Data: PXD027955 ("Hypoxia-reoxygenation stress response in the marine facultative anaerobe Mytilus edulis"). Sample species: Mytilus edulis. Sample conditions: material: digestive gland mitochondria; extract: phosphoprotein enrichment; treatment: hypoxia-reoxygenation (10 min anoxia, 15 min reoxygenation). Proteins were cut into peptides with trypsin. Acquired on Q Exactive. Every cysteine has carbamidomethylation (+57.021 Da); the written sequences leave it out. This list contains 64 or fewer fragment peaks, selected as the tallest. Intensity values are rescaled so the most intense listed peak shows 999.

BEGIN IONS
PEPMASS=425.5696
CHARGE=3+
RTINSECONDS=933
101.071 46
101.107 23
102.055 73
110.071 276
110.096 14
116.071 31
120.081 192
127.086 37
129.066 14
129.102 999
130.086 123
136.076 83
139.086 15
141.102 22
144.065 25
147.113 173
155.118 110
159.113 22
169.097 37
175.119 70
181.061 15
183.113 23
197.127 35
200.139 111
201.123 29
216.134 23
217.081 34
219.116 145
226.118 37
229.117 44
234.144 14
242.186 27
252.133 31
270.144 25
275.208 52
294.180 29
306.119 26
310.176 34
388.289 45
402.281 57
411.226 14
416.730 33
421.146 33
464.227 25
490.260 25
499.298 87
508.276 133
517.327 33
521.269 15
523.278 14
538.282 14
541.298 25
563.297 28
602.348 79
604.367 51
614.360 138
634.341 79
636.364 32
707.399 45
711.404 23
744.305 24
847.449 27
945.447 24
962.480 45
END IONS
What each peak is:
101.107,imm(K)
102.055,imm(E)
129.102,y1-H2O
130.086,y1-NH3
147.113,y1
183.113,b2-NH3
200.139,b2
270.144,b5-H2O^2
275.208,y2
388.289,y3
411.226,b4-NH3
517.327,y4
538.282,y9^2
604.367,y5
847.449,y7
945.447,y8-NH3
962.480,y8
Ranking: {"AKIDENSELKK": "confident, 99%"}
Mods: none
Calculated mass: 1273.6878 Da
Share of listed intensity explained: 43%
Protein match: Isocitrate dehydrogenase [NADP] (MEDL_16688, A0A8S3QY77)
Taxon: Mytilus edulis
Stretches of unproven order: A1-K2, E5-N6